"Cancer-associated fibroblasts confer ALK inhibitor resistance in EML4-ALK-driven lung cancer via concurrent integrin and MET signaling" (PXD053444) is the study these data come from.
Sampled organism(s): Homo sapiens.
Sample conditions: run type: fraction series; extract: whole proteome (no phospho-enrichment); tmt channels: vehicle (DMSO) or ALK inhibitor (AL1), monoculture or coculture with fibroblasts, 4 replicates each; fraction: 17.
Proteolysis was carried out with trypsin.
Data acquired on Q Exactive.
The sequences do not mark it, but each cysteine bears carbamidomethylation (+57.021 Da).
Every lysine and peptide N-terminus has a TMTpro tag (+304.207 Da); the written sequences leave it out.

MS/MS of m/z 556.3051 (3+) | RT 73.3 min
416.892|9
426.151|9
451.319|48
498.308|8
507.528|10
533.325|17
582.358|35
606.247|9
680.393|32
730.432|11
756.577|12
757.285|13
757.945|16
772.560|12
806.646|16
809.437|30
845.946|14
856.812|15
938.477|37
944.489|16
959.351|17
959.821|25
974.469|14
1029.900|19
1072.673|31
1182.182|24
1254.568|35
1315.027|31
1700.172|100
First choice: LDFEEFMK
ID confidence: near certain
Modifications: only the fixed ones
Theoretical neutral mass: 1665.8933 Da
Intensity explained: 30%
Taxon: Homo sapiens
Neutral mass: 1665.893 Da
Order taken from the database: L1-D2
Peak identities: 451.32: y1, 533.33: b2, 582.36: y2, 680.39: b3, 809.44: b4, 938.48: b5